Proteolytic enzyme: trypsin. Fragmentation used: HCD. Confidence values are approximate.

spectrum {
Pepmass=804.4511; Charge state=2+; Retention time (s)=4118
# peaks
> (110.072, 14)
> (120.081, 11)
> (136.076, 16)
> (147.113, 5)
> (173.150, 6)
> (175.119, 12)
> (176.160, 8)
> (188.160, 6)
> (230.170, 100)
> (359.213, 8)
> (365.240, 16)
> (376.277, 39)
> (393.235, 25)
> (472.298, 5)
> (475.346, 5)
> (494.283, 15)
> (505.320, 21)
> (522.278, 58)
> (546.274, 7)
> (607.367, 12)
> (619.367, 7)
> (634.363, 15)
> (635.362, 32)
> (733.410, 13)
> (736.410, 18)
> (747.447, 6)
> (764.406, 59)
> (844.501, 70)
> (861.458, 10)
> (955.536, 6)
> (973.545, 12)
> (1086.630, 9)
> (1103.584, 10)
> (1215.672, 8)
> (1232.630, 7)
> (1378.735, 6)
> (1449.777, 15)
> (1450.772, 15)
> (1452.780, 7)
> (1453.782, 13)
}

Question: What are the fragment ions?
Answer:
376.277  y1+
505.320  y2+
634.363  y3+
747.447  y4+
844.501  y5+
973.545  y6+
1086.630  y7+
1215.672  y8+
393.235  b1+
522.278  b2+
635.362  b3+
764.406  b4+
861.458  b5+
1103.584  b7+
1232.630  b8+
955.536  y6-H2O+
365.240  a1+
494.283  a2+
607.367  a3+
736.410  a4+
136.076  Imm-Y
230.170  tag ion

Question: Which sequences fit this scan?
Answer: [TMT6plex]-YELEPLEEK[TMT6plex] (confidence 0.99)

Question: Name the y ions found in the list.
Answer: y1, y2, y3, y4, y5, y6, y7 and y8.

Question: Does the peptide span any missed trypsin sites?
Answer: No missed sites.

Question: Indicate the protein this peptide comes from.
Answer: Calcium uniporter protein, mitochondrial (MCU, Q8IQ70), residues 211 to 219.